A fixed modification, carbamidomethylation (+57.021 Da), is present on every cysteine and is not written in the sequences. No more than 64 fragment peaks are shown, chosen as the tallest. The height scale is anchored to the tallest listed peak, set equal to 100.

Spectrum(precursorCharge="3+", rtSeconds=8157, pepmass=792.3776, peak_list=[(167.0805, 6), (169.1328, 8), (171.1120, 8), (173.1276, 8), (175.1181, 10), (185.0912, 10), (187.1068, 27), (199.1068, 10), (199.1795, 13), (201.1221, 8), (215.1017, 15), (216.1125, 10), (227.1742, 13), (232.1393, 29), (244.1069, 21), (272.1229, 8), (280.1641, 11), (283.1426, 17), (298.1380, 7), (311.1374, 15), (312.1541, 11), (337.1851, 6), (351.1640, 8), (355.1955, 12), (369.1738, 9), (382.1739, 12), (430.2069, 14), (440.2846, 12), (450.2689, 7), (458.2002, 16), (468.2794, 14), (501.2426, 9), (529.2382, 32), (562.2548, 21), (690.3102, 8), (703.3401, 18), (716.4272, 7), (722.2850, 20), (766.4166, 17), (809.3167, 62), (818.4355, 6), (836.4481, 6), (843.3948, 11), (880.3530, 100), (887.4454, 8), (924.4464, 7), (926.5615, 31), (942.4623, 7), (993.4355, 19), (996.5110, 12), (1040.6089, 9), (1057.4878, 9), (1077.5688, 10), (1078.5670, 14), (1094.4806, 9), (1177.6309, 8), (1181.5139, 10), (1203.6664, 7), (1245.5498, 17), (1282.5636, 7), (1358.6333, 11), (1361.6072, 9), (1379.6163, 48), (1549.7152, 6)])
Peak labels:
- y1, 175.1181
- y2, 232.1393
- y5, 562.2548
- y6, 722.2850
- y7, 809.3167
- y8, 880.3530
- y9, 993.4355
- y10, 1094.4806
- y11, 1181.5139
- y12, 1282.5636
- y13, 1379.6163
- y13^2, 690.3102
- y15, 1549.7152
- b2, 215.1017
- b3, 272.1229
- b4, 458.2002
- b5, 529.2382
- b10, 996.5110
- y13-18, 1361.6072
- a2, 187.1068
- a4, 430.2069
- a5, 501.2426
- int(PS-18), 167.0805
- int(IG), 171.1120
- int(SI-28), 173.1276
- int(PS), 185.0912
- int(PT), 199.1068
- int(SI), 201.1221
- int(GW-28), 216.1125
- int(GW), 244.1069
- int(PSIG), 355.1955
- int(PSIGL), 468.2794
Top candidate: DVGWAPSIGLPTSTIASCSQDGR [secure]
PTMs: only the fixed ones
Formula: C100H159N29O36S
Calculated mass: 2374.1223 Da
Share of listed intensity explained: 63%
Source protein: Protein SEC13 homolog (SEC13, A0A671U550)
Protein positions: 216-238
Species: Sparus aurata
Precursor neutral mass: 2374.111 Da
Likely interfering peptide: FYAYNPLAGGLLTGK, 2+, precursor 792.93. Ions: b2 311.1374, b3 382.1739, y8 716.4272, y10 926.5615, y11 1040.6089, y12 1203.6664

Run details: The sample under study is from Sparus aurata. The sample: material: skin mucus; treatment: hypoxia. Proteins were proteolysed with trypsin. Note that the instrument was Q Exactive.